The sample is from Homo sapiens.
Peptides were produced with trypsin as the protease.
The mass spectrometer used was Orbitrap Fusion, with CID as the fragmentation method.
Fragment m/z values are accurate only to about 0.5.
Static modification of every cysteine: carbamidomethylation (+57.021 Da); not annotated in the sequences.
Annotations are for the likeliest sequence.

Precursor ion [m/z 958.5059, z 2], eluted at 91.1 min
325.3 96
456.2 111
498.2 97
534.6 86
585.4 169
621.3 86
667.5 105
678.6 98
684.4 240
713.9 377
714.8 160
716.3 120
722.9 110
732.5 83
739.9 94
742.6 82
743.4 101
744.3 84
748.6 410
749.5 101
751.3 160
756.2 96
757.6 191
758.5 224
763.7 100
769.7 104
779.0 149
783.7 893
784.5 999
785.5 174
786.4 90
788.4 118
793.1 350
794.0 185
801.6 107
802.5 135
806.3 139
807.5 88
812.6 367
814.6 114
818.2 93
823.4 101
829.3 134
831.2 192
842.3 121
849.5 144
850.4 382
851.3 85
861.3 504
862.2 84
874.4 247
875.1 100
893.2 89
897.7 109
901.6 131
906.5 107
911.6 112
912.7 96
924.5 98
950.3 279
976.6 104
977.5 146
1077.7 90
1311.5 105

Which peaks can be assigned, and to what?
* 831.2 = y16²⁺
* 456.2 = b5
* 585.4 = b6 +E
* 684.4 = b7 +V
* 783.7 = b8 +V
* 911.6 = b9 +K
* 713.9 = b14²⁺
* 793.1 = b16²⁺ +SA
* 743.4 = y8-H2O
* 325.3 = b4-H2O

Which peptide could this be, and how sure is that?
SPASIEVVKPM[+15.9949]EAASAILS - probable

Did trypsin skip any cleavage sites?
Zero.

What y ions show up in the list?
y16.

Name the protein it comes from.
Guanine nucleotide-binding protein-like 3 (GNL3, Q9BVP2), residues 324 to 342.